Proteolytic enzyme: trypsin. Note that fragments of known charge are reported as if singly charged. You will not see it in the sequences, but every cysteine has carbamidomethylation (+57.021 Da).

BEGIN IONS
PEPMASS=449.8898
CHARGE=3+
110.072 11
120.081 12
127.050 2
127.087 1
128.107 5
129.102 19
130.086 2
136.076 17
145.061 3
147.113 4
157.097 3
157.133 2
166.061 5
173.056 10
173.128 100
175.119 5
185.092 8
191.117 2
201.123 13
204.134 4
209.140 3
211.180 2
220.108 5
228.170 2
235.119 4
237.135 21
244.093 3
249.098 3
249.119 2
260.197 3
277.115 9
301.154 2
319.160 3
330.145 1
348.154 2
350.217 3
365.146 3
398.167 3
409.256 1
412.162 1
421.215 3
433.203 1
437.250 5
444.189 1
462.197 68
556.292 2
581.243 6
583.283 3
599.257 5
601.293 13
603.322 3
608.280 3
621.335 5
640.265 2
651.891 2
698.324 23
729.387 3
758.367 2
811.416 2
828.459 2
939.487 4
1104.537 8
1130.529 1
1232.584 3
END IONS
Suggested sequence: DGAFEVKPAS[Formyl]NGK
Chance of being right: 0.40
Observed mass: 1346.648 Da
Peak annotations: 129.102: y1-H2O | 601.293: y6 | 120.081: immonium F | 173.056: b2 | 204.134: y2 | 147.113: y1 | 939.487: y9-H2O | 145.061: a2 | 583.283: y6-H2O | 244.093: b3 | 729.387: y7 | 301.154: y6^2 | 130.086: y1-NH3 | 828.459: y8 | 433.203: y4